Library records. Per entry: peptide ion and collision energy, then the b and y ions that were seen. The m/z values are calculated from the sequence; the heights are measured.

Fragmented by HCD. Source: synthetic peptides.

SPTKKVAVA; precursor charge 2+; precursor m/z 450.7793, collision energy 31
185.092	51	b2
189.123	61	y2
358.737	26	y7++
406.255	29	b8++
407.263	100	y8++
712.435	47	b7
716.466	69	y7

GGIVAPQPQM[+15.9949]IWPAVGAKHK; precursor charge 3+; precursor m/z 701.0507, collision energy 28
147.113	2	y1
228.134	33	b3
284.172	5	y2
327.203	22	b4
398.240	18	b5
404.245	6	y8++
497.285	1	y9++
540.325	6	y5
623.351	3	b7
639.394	3	y6
710.431	2	y7
739.900	55	y13++
803.930	3	y14++
807.484	25	y8
852.456	100	y15++
887.975	42	y16++
937.509	12	y17++
993.563	7	y9
995.498	3	b10
1478.794	4	y13

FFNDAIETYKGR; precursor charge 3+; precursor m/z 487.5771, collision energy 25
175.119	1	y1
232.140	3	y2
262.153	1	y4++
295.144	11	b2
312.677	2	y5++
360.235	2	y3
377.198	3	y6++
409.187	1	b3
433.740	4	y7++
469.259	12	y8++
523.299	3	y4
524.214	1	b4
526.772	16	y9++
583.794	100	y10++
595.251	1	b5
624.346	7	y5
657.328	37	y11++
708.335	1	b6
753.389	12	y6
837.378	1	b7
866.473	5	y7
937.510	2	y8
1052.537	1	y9
1166.580	1	y10

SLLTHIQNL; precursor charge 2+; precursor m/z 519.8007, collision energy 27
132.102	23	y1
201.123	92	b2
246.145	40	y2
314.207	8	b3
374.203	6	y3
397.232	8	b7++
415.255	3	b4
419.743	3	y7++
454.253	8	b8++
476.285	1	y8++
487.287	4	y4
552.314	20	b5
624.346	13	y5
665.398	31	b6
725.394	36	y6
793.457	64	b7
838.478	100	y7
907.500	33	b8
951.562	2	y8

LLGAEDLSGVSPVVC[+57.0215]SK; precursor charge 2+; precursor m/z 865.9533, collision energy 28
147.113	23	y1
227.175	28	b2
284.197	25	b3
355.234	13	b4
394.175	40	y3
493.244	39	y4
599.304	30	b6
689.365	38	y6
712.388	16	b7
752.869	12	y15++
776.397	87	y7
809.411	15	y16++
856.441	18	b9
932.487	63	y9
1019.519	100	y10
1042.542	15	b11
1132.603	33	y11
1247.630	28	y12
1376.673	24	y13
1504.731	24	y15

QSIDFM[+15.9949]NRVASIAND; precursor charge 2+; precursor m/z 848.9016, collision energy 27
134.045	15	y1
216.098	44	b2
248.088	100	y2
319.125	100	y3
329.182	31	b3
432.209	35	y4
519.241	27	y5
589.785	27	b10++
590.278	31	y6
633.301	87	b11++
782.383	23	b14++
1008.457	26	b8
1106.526	36	y10
1107.525	61	b9
1178.562	47	b10
1368.621	48	y12
1378.678	51	b12
1449.715	23	b13

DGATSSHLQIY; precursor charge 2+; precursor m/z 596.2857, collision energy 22
173.056	14	b2
182.081	67	y1
244.093	21	b3
295.165	54	y2
345.140	11	b4
385.177	1	b8++
423.224	2	y3
432.173	1	b5
449.207	43	b9++
474.743	5	y8++
505.749	32	b10++
510.261	3	y9++
519.205	1	b6
536.308	1	y4
538.772	1	y10++
656.263	3	b7
673.367	2	y5
760.399	5	y6
769.348	8	b8
847.431	16	y7
897.406	100	b9
948.479	25	y8
1010.490	65	b10
1019.516	2	y9

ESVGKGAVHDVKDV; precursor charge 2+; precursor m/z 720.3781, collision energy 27
217.082	9	b2
316.150	5	b3
361.208	47	y3
373.172	6	b4
460.277	34	y4
490.743	21	b10++
501.267	7	b5
540.278	28	b11++
558.288	5	b6
562.807	23	y11++
575.304	15	y5
604.325	84	b12++
612.341	20	y12++
629.325	6	b7
655.857	17	y13++
661.839	100	b13++
712.362	24	y6
728.394	16	b8
811.431	7	y7
865.453	13	b9
882.468	6	y8
939.489	33	y9
980.480	39	b10
1079.548	33	b11
1124.606	16	y11

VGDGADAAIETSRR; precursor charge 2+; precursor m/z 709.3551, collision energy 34
157.097	2	b2
175.119	20	y1
272.124	4	b3
329.146	2	b4
331.220	1	y2
400.183	2	b5
416.735	3	y7++
418.252	2	y3
452.254	86	y8++
509.767	4	y9++
515.210	4	b6
519.300	8	y4
545.286	2	y10++
573.797	100	y11++
586.247	1	b7
622.299	1	b13++
631.310	19	y12++
648.342	5	y5
657.284	3	b8
659.821	12	y13++
761.426	4	y6
770.368	1	b9
832.464	4	y7
899.411	1	b10
903.501	5	y8
1018.528	3	y9
1146.586	1	y11
1243.591	3	b13
1261.613	4	y12

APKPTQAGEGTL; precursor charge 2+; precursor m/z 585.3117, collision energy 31
132.102	70	y1
169.097	46	b2
233.150	79	y2
290.171	20	y3
297.192	62	b3
376.208	16	b8++
419.214	7	y4
440.730	10	b9++
469.241	40	b10++
476.235	8	y5
495.293	15	b5
519.764	18	b11++
547.272	14	y6
549.793	22	y11++
623.351	53	b6
694.388	57	b7
751.410	40	b8
873.431	39	y9
880.452	100	b9
937.474	94	b10
1001.526	17	y10
1038.521	56	b11

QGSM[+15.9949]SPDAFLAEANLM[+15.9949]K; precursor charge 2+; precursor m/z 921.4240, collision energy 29
147.113	13	y1
186.087	13	b2
273.119	11	b3
294.148	38	y2
407.232	21	y3
420.155	12	b4
507.187	17	b5
521.275	27	y4
592.312	40	y5
668.334	21	y12++
711.850	7	y13++
719.266	2	b7
721.355	42	y6
785.368	4	y14++
790.304	6	b8
792.392	68	y7
905.476	54	y8
937.372	8	b9
1050.456	7	b10
1052.544	42	y9
1121.493	2	b11
1123.582	23	y10
1238.609	11	y11
1250.536	2	b12
1335.661	100	y12
1422.693	30	y13
1569.729	4	y14

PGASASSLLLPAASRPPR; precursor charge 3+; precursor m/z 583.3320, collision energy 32
155.081	34	b2
175.119	14	y1
226.119	31	b3
313.151	9	b4
369.224	9	y3
384.188	7	b5
426.246	18	y8++
482.788	14	y9++
539.330	15	y10++
595.872	12	y11++
639.388	32	y12++
682.904	54	y13++
718.423	44	y14++
761.939	63	y15++
797.457	33	y16++
825.968	100	y17++
851.485	15	y8